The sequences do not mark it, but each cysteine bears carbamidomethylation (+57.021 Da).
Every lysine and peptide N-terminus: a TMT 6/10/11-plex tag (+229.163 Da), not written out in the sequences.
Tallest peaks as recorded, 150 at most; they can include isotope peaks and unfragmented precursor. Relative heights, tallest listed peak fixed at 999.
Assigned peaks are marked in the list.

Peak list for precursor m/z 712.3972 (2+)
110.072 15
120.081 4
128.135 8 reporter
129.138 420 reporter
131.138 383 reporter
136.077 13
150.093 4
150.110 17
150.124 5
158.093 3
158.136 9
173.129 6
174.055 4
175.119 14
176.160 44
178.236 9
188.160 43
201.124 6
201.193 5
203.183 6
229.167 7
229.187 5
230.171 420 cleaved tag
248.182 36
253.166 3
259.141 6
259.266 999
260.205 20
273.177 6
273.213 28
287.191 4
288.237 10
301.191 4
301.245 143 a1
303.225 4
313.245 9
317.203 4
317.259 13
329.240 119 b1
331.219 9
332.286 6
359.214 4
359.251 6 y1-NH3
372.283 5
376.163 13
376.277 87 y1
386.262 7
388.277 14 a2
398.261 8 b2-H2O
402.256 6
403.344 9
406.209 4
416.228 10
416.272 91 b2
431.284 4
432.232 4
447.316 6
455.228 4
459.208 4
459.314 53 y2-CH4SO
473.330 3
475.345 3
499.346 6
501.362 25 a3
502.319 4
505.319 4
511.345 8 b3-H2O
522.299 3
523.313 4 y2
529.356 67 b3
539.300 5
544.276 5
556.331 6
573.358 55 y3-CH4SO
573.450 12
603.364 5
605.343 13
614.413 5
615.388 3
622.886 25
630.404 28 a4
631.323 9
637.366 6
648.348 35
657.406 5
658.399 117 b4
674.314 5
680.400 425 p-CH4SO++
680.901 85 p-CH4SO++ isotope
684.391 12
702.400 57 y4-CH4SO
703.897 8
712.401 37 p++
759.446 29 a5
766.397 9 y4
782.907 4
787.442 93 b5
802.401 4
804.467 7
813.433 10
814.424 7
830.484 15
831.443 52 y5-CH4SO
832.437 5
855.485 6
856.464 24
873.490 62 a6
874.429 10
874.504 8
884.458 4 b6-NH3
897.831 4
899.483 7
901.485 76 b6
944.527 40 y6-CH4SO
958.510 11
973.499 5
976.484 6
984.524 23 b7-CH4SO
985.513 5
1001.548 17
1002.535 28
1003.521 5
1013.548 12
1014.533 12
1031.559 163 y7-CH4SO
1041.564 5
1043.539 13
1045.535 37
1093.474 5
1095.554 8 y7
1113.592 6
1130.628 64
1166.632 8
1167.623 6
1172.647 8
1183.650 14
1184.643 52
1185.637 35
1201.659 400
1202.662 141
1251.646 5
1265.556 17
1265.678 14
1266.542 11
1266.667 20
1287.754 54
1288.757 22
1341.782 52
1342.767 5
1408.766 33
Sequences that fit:
1. VSLEENM(ox)K	near certain, 99%
Molecular formula: C55[13C]8H108N12[15N]2O20S
Precursor mass error: +0.3 ppm
Cleavages seen: 7 of 7
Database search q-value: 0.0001
From protein: Putative peroxiredoxin YkuU (ykuU, O34564)
Residues: 27-34

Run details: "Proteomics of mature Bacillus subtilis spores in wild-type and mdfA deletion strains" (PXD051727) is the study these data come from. The biological source of the sample is Bacillus subtilis PY79. The sample: strain: PY79; material: mature spores; extract: high pH reversed-phase peptide fraction; fraction: 3. Digested with trypsin. The measurements were made on Orbitrap Fusion.